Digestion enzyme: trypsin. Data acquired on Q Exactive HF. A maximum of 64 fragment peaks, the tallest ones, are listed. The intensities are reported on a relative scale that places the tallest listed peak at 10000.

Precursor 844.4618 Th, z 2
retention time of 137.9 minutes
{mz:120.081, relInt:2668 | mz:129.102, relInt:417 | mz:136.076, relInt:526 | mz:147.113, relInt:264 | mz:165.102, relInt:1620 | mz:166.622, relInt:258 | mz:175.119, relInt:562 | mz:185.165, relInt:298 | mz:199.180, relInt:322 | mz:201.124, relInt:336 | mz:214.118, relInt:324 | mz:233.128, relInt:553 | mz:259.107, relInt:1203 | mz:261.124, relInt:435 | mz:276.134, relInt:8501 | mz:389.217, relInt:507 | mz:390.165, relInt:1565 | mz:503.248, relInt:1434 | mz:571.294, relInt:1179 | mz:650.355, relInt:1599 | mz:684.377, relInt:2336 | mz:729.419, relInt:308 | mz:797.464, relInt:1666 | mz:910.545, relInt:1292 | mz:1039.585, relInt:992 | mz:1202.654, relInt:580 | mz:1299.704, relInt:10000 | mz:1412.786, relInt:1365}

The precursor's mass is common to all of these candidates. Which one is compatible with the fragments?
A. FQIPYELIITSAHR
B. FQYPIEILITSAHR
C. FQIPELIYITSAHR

Candidate A, FQIPYELIITSAHR. In terms of matched b and y ions, the counts are 12 for A, 8 for B and 9 for C.

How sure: 0.99
What each peak is: [(175.119, "y1"), (571.294, "y5"), (684.377, "y6"), (797.464, "y7"), (910.545, "y8"), (1039.585, "y9"), (1202.654, "y10"), (1299.704, "y11"), (650.355, "y11^2"), (1412.786, "y12"), (276.134, "b2"), (389.217, "b3"), (259.107, "b2-NH3"), (233.128, "internal PY-CO"), (261.124, "internal PY"), (390.165, "internal PYE"), (503.248, "internal IPYE"), (729.419, "internal PYELII"), (120.081, "immonium F"), (136.076, "immonium Y")]